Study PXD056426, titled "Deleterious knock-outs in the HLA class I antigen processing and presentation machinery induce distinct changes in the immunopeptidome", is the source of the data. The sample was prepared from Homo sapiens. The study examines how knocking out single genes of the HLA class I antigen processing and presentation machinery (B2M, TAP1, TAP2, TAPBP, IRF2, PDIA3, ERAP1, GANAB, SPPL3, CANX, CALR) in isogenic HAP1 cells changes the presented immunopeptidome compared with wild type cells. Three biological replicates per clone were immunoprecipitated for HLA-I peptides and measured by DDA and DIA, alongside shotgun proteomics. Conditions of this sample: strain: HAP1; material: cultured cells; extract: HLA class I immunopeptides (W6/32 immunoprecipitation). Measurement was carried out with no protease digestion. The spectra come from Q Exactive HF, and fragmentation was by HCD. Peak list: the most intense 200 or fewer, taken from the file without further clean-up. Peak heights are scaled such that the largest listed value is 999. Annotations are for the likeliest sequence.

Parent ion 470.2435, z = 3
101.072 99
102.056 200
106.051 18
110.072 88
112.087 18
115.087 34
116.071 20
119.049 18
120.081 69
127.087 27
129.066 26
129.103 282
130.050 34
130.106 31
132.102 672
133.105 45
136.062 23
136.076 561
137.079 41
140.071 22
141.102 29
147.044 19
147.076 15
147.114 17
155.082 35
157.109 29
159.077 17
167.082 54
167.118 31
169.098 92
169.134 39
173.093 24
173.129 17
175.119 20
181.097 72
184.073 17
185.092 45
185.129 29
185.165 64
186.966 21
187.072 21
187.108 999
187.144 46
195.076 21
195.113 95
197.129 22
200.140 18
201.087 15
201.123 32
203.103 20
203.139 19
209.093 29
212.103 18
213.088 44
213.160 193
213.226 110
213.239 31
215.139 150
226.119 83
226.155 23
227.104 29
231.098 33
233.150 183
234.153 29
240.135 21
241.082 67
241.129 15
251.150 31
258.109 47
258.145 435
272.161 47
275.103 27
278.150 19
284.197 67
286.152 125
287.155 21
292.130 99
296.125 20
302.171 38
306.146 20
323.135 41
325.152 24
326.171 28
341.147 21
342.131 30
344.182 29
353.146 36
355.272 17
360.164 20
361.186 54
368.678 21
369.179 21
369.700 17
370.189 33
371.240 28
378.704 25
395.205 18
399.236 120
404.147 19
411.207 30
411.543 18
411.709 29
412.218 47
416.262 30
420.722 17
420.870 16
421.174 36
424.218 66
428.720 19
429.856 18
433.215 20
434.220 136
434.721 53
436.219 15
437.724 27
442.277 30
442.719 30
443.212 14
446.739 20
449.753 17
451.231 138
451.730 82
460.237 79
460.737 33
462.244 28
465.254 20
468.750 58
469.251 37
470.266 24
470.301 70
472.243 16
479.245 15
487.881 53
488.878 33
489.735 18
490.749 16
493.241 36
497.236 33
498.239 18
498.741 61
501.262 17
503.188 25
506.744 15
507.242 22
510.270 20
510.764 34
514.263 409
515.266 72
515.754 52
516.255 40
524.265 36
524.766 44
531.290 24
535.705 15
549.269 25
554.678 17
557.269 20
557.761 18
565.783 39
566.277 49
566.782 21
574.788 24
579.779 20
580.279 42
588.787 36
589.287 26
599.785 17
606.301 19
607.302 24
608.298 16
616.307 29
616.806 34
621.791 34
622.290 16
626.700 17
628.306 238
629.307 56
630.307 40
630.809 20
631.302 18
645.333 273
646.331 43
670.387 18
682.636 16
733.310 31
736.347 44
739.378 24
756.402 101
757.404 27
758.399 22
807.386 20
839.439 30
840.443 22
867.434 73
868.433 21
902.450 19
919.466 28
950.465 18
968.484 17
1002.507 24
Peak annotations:
- y1, 132.102
- y2, 233.150
- b2, 286.152
- b3, 399.236
- b4, 514.263
- b5, 628.306
- b6, 756.402
- b6^2, 378.704
- b7, 919.466
- b7^2, 460.237
- b8^2, 524.265
- b9^2, 588.787
- y2-H2O, 215.139
- y3-H2O, 344.182
- y4-H2O, 472.243
- b4-NH3, 497.236
- b5-NH3^2, 306.146
- b6-NH3, 739.378
- b6-H2O^2, 369.700
- b6-NH3^2, 370.189
- b7-H2O^2, 451.231
- b8-NH3^2, 515.754
- b9-H2O^2, 579.779
- b9-NH3^2, 580.279
- a3, 371.240
- int. YQE, 421.174
- int. KYQE, 549.269
- Imm-Q, 101.072
- Imm-E, 102.056
- Imm-R-NH3, 112.087
- Imm-Y, 136.076
- y1 M+1, 133.105
- Imm-Y M+1, 137.079
- y2 M+1, 234.153
- b2 M+1, 287.155
- b7-H2O^2 M+1, 451.730
- b7^2 M+1, 460.737
- b4-NH3 M+1, 498.239
- b4 M+1, 515.266
- b8-NH3^2 M+1, 516.255
- b8^2 M+1, 524.766
- b9^2 M+1, 589.287
- b5 M+1, 629.307
- b5 M+2, 630.307
- b6 M+1, 757.404
Peptide: RELDNKYQETL (near certain, 99%)
Modifications: none | Theoretical neutral mass: 1407.6994 Da | Bond coverage: 9 of 10 | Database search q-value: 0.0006 | Protein's organism: Homo sapiens | Observed mass: 1407.709 Da | Stretches of unproven order: R1-E2